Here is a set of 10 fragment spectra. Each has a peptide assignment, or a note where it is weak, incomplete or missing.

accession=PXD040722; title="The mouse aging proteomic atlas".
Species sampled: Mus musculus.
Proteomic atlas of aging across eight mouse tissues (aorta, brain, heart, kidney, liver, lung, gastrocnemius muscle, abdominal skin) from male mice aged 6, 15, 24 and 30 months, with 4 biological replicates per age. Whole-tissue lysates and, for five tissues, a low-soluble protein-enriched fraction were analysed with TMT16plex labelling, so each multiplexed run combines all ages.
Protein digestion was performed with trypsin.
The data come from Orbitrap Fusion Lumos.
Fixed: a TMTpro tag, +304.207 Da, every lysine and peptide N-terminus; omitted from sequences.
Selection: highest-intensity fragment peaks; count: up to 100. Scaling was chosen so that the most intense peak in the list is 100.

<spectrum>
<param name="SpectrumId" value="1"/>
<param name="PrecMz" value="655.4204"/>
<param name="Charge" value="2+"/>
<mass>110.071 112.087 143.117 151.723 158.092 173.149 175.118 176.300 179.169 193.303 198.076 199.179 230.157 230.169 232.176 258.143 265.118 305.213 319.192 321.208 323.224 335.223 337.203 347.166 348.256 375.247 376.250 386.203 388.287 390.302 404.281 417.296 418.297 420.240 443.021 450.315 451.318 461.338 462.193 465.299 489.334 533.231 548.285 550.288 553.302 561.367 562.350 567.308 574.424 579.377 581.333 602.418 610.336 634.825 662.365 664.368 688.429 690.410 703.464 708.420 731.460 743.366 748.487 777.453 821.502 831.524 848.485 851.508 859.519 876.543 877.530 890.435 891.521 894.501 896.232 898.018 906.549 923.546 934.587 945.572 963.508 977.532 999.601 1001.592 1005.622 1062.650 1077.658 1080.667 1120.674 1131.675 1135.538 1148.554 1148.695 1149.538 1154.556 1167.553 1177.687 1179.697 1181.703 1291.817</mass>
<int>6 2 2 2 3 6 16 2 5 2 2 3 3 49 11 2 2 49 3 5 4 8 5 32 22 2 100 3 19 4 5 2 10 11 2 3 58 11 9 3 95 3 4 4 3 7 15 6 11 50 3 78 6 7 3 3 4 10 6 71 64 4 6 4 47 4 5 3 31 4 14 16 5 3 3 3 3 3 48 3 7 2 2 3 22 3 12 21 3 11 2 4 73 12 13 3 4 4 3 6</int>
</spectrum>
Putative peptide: no confident match
Observed mass: 1308.826 Da

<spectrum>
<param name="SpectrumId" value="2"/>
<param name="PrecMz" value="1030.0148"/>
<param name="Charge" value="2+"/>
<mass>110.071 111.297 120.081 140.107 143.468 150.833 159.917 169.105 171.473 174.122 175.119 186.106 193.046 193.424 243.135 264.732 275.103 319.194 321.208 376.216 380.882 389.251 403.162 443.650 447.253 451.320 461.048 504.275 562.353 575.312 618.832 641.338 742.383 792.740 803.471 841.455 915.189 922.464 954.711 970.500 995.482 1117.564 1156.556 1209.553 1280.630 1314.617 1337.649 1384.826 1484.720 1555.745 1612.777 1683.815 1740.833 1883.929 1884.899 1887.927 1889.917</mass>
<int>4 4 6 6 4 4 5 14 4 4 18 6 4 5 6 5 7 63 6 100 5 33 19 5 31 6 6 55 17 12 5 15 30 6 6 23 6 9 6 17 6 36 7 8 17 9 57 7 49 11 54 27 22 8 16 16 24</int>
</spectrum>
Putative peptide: unknown
Observed mass: 2058.015 Da

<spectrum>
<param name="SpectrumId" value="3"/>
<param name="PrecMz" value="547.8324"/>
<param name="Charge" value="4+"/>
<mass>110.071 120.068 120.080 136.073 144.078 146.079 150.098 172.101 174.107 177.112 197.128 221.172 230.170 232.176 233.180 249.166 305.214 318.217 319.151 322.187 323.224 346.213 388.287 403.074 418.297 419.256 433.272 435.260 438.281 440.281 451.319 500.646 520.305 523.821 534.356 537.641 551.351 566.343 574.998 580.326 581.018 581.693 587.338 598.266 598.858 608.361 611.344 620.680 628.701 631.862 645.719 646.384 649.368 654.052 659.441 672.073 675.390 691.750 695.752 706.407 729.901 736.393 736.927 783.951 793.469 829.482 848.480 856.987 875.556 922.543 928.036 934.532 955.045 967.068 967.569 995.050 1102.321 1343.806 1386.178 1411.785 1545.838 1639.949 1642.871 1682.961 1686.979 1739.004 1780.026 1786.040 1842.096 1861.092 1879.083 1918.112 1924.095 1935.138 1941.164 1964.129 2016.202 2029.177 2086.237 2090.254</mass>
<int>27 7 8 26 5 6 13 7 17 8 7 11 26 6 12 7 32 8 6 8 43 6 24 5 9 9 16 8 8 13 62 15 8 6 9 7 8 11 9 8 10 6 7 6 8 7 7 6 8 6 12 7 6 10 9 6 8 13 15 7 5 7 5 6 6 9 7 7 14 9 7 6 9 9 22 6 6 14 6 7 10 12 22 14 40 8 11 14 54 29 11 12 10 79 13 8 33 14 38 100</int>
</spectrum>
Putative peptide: no confident match
Observed mass: 2187.300 Da

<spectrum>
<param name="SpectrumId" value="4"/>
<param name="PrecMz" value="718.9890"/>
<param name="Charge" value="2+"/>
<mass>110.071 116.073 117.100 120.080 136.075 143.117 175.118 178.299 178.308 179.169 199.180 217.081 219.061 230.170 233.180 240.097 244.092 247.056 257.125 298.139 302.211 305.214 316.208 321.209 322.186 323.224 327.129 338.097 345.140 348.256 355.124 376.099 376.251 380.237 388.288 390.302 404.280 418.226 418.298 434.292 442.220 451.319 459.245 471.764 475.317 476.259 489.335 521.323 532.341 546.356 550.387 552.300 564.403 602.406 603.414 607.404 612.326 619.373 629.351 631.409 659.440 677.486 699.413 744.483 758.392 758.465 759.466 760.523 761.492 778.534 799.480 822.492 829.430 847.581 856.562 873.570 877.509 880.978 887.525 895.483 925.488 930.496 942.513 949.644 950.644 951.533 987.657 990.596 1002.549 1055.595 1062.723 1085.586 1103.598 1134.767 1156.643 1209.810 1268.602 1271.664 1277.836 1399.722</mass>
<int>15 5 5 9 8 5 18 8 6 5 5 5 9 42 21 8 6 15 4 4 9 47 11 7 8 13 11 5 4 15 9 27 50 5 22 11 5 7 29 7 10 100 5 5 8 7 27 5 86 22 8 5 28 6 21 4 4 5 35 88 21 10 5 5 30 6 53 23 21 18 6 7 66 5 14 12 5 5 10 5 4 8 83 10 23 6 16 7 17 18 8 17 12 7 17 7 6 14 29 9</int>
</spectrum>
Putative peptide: ALGITLIK
Match probability: 0.90
Lower-ranked matches: none
Bond coverage: 7 of 7 | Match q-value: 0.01 | Source protein: Glycerol-3-phosphate dehydrogenase 1-like protein (Gpd1l, Q3ULJ0) | Observed mass: 1435.963 Da | Order taken from the database: none
Matched peaks:
y1: 451.32
y2: 564.40
y3: 677.49
y4: 778.53
b1: 376.25
b2: 489.34
b3: 546.36
b4: 659.44
b6: 873.57
y1-NH3: 434.29
y4-H2O: 760.52
a1: 348.26
cleaved tag: 305.21

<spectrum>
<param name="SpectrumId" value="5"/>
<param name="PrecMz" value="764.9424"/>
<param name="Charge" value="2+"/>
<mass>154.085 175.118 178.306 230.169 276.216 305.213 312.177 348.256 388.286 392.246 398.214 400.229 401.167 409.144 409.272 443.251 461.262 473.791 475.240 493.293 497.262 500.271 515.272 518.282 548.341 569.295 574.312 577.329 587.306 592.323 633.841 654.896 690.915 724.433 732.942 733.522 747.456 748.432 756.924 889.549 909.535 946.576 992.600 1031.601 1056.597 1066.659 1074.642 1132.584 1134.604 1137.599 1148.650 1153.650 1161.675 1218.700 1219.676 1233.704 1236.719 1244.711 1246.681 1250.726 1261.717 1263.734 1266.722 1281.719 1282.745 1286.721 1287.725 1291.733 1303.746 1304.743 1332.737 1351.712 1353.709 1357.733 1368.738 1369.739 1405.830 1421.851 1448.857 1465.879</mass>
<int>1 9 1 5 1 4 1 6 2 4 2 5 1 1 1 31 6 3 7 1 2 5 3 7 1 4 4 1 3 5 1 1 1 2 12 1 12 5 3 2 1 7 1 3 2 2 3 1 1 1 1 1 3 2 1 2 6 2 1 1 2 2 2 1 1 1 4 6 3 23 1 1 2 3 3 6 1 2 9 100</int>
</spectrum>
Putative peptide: STM(ox)GKPQR
Match probability: 0.55
Lower-ranked matches: anything else (0.45)
Observed mass: 1527.870 Da
Matched peaks:
y1: 175.12
y3: 400.23
y5: 889.55
b1: 392.25
b2: 493.29
prec-CH4SO++: 732.94
cleaved tag: 305.21

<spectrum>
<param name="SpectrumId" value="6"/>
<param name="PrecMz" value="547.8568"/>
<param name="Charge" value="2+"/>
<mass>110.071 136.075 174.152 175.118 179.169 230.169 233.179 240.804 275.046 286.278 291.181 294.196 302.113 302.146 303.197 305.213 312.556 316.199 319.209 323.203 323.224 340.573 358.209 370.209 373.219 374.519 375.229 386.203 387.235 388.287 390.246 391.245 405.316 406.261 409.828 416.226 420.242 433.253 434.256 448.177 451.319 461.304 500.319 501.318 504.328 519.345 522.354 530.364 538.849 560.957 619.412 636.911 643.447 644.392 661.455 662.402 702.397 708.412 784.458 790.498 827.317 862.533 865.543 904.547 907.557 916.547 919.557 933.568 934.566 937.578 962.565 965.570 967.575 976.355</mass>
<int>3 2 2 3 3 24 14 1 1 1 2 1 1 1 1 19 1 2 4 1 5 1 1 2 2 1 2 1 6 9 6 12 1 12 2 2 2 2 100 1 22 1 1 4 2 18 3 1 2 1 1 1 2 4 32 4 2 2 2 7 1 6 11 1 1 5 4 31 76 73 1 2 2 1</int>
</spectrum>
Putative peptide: unassigned
Observed mass: 1093.699 Da

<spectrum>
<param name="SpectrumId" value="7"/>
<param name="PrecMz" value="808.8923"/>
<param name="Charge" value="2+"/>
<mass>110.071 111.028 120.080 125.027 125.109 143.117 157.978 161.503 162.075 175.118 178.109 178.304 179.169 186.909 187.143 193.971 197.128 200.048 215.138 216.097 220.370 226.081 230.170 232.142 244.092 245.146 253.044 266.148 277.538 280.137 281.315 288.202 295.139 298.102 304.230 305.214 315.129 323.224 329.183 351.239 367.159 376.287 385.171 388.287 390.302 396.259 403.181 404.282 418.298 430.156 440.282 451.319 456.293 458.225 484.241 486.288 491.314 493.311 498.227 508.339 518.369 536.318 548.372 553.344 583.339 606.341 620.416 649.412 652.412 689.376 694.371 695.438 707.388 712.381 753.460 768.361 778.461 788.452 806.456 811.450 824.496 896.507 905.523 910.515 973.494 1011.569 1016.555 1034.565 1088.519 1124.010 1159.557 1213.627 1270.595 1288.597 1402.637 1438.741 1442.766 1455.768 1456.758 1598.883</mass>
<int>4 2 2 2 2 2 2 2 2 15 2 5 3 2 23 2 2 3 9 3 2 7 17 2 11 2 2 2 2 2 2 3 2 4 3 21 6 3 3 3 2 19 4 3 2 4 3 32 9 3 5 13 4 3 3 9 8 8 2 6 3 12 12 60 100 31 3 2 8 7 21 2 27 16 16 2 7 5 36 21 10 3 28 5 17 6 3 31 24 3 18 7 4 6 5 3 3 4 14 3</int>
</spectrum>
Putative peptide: no peptide assigned
Observed mass: 1615.770 Da

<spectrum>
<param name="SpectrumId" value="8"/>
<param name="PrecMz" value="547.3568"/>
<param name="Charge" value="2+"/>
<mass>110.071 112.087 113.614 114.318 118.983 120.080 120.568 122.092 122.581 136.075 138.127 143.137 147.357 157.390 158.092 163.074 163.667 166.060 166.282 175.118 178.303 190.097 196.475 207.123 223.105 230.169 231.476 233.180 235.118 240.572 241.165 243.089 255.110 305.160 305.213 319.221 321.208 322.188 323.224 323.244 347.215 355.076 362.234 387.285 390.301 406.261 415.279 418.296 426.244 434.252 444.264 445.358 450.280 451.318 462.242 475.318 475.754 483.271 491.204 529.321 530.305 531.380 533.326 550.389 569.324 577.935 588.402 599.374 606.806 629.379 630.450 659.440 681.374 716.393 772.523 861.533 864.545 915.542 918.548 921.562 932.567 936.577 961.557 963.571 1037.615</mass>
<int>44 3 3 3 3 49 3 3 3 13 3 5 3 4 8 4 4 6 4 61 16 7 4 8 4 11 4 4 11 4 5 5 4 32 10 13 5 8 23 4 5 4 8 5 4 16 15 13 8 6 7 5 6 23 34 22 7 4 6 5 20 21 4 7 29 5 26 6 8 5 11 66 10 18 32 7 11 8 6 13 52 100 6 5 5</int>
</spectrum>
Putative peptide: GILAIFR
Match probability: 0.65
Lower-ranked matches: anything else (0.35)
Observed mass: 1092.699 Da
Matched peaks:
y1: 175.12
y2: 322.19
b1: 362.23
b2: 475.32
b3: 588.40
b4: 659.44
b5: 772.52
y1-NH3: 158.09
y2-NH3: 305.16
imm. R-NH3: 112.09
imm. F: 120.08
cleaved tag: 305.21

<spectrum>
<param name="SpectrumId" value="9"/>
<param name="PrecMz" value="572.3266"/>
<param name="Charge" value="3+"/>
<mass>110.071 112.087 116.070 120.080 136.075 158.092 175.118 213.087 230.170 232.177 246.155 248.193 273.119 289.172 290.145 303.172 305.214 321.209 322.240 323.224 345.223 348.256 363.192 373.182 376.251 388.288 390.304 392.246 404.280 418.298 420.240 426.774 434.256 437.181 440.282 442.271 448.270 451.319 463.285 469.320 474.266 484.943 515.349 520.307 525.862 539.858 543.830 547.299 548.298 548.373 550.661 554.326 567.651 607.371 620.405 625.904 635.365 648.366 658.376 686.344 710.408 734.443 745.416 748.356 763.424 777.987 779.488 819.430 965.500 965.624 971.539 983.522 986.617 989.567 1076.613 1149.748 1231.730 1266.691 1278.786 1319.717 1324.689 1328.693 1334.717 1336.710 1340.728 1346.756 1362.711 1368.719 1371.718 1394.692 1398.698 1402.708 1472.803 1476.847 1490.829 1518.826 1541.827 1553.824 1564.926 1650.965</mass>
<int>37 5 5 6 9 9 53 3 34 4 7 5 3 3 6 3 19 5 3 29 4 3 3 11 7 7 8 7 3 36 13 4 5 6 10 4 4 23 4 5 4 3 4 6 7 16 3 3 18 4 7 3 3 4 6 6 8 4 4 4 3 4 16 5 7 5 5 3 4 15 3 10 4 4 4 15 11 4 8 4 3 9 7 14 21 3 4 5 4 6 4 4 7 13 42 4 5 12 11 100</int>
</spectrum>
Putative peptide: DKLIAEM(ox)DR
Match probability: 0.98
Lower-ranked matches: none
Bond coverage: 8 of 8 | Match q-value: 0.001 | Source protein: Golgb1 protein (Golgb1, B2RWW2) | Observed mass: 1713.958 Da | Order taken from the database: none
Matched peaks:
y1: 175.12
y2: 290.15
y3: 437.18
y8++: 648.37
b1: 420.24
b2++: 426.77
b3: 965.62
b4++: 539.86
b5: 1149.75
b6: 1278.79
y1-NH3: 158.09
y2-NH3: 273.12
y3-CH4SO: 373.18
y6-CH4SO: 686.34
y8-CH4SO: 1231.73
b8-CH4SO: 1476.85
a1: 392.25
imm. R-NH3: 112.09
cleaved tag: 305.21

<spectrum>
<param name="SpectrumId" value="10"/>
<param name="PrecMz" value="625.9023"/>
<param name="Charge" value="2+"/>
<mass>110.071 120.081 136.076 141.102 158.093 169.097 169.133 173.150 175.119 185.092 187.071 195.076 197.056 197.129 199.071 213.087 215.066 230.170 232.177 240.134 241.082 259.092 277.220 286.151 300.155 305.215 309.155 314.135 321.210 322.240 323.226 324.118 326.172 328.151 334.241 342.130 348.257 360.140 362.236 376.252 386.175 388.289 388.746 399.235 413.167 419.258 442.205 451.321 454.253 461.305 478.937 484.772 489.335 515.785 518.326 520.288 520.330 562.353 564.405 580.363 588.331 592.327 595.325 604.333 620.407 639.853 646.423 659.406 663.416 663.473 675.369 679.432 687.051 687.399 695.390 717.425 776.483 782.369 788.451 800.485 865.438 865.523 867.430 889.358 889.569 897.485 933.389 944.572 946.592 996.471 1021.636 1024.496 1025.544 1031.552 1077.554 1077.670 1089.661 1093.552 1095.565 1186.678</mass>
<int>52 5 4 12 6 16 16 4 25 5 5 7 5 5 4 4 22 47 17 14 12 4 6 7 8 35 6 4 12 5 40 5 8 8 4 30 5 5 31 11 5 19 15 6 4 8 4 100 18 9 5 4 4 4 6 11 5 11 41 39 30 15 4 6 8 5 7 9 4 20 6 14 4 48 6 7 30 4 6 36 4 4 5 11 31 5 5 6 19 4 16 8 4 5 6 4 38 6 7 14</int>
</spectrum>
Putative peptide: unknown
Observed mass: 1249.790 Da